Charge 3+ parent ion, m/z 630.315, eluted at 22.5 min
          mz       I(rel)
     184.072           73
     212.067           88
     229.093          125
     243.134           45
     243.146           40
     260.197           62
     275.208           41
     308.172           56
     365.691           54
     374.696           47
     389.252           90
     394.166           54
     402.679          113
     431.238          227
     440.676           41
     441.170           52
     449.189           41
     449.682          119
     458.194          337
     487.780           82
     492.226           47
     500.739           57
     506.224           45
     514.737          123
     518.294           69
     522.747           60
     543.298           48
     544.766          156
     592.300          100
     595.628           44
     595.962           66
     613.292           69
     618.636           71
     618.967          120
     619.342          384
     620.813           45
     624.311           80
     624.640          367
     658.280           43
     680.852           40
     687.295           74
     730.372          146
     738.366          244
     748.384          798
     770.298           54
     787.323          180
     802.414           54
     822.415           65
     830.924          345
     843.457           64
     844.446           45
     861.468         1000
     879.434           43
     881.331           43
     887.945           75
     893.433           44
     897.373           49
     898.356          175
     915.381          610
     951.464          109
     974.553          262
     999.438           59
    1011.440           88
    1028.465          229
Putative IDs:
  NNGKDEEQILETENKK (prob. 0.99)
Mods: none; Elemental formula: C77H129N23O32; Monoisotopic mass: 1887.9174 Da; Explained intensity: 83%; Cleavages seen: 14 of 15; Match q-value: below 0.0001; Measured neutral mass: 1887.923 Da
Matched peaks:
861.468	y7
748.384	y6
915.381	b8
619.342	y5
624.640	prec-NH3+++
830.924	y14++
458.194	b8++
974.553	y8
738.366	y12++
1028.465	b9
431.238	y7++
787.323	b7
898.356	b8-NH3
730.372	y6-H2O
229.093	b2
514.737	b9++
449.682	b8-NH3++
592.300	y15+++
389.252	y3
1011.440	b9-NH3
212.067	b2-NH3
487.780	y8++
624.311	prec-H2O+++
887.945	y15++
518.294	y4
822.415	y14-NH3++
843.457	y7-H2O
394.166	b7++
802.414	y13++
365.691	y6-H2O++
770.298	b7-NH3
897.373	b8-H2O
543.298	y9-NH3++
374.696	y6++
844.446	y7-NH3
506.224	b9-NH3++
243.134	internal LE
879.434	y15-NH3++
658.280	b6
449.189	b8-H2O++
275.208	y2
680.852	y11++
243.146	internal NK

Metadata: Species sampled: Cricetulus griseus. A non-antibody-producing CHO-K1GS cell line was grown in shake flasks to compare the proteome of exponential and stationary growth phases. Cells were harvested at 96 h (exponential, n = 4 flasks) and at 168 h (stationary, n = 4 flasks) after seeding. Sample details: strain: CHO-K1GS (non-antibody producing); material: cell pellet; medium: CD FortiCHO with 4 mM L-glutamine; treatment: cycloheximide before harvest; dose: 100 µg/ml for 5 min; time: 96 h (exponential phase). Cleaved with trypsin. Setup: Orbitrap Eclipse, HCD.